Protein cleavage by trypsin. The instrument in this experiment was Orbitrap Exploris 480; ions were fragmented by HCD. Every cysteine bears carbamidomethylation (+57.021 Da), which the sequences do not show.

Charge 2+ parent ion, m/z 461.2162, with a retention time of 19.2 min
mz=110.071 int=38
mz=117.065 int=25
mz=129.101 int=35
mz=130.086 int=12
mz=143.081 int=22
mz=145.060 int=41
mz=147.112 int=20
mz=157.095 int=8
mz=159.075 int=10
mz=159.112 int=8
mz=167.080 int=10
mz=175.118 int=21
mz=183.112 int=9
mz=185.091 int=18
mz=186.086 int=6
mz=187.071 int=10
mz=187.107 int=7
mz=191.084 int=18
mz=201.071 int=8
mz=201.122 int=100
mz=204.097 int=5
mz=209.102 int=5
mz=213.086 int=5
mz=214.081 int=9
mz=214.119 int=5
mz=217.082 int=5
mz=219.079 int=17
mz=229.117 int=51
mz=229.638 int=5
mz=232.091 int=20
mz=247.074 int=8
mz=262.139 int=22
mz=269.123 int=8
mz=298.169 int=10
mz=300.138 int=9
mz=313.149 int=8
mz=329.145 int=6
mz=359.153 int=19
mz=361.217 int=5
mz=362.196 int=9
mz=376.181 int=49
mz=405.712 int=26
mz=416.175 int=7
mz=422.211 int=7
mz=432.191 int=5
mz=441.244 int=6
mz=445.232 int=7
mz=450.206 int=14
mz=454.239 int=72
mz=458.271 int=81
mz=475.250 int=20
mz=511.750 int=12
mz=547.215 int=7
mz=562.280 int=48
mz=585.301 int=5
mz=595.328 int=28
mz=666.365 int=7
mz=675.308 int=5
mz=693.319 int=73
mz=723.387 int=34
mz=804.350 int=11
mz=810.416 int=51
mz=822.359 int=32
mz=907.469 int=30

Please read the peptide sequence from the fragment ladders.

The uncharged mass of the precursor at m/z 461.2162 (2+) is 920.418 Da.

From the C-terminus, the y series, with water plus one proton (19.018) as its origin:
y1 147.112: +128.094 = K
y2 262.139: +115.027 = D
y3 376.181: +114.042 = N
y4 475.250: +99.069 = V
y5 562.280: +87.030 = S
y6 693.319: +131.039 = M
y7 822.359: +129.040 = E
Mass difference, last y ion to MH+: 99.07 = V

Sequence matched: VEMSVNDK (theoretical mass 920.427 Da).

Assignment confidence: very high, 99%
Annotated peaks: 201.12: a2, 693.32: y6, 229.12: b2, 376.18: y3, 562.28: y5, 129.10: y1-H2O, 822.36: y7, 262.14: y2, 147.11: y1, 475.25: y4, 359.15: y3-NH3, 130.09: y1-NH3, 804.35: y7-H2O, 416.18: internal SVND, 329.15: internal VND, 432.19: internal MSVN, 675.31: y6-H2O
Another precursor seems to contribute: SGSMDPSGAHPSVR (3+), giving 145.06: b2, 175.12: y1, 232.09: b3, 361.22: y3, 458.27: y4, 595.33: y5, 666.37: y6, 723.39: y7, 810.42: y8, 907.47: y9